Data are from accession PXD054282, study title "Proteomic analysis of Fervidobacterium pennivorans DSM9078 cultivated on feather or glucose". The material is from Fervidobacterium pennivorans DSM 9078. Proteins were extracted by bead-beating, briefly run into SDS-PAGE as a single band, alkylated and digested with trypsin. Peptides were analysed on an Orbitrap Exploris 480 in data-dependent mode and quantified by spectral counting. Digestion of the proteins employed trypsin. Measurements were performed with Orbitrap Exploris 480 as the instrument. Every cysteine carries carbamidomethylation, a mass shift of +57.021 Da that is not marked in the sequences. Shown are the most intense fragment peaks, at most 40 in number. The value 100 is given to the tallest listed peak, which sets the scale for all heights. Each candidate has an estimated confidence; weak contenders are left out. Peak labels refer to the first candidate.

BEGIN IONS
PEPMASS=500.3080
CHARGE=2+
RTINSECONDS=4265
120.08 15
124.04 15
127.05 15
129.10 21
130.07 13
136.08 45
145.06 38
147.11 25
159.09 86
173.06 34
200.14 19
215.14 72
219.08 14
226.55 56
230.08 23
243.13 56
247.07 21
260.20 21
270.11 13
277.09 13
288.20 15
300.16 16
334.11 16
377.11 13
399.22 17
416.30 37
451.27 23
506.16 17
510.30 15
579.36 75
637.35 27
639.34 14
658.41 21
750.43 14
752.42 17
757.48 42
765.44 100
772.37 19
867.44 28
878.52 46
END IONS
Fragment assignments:
mz,ion
215.14,a2
243.13,b2
757.48,y7
147.11,y1
129.10,y1-H2O
260.20,y2
658.41,y6
399.22,b4
300.16,internal-GEL
Sequence: LEVGELVLK
Est. probability: 99%
Formula: C46H82N10O14 | Mass error: +0.2 ppm | Share of listed intensity explained: 25% | Backbone bonds with an ion: 5 of 8 | From protein: Amidohydrolase, imidazolonepropionase (Ferpe_0662, H9UB97) | Species: Fervidobacterium pennivorans
Another precursor seems to contribute: DGGM(+15.99)EIIWYLRK (3+), giving b2 173.06, b3 230.08, b4 377.11, y3 416.30, b5 506.16, y4 579.36, y5 765.44, y6 878.52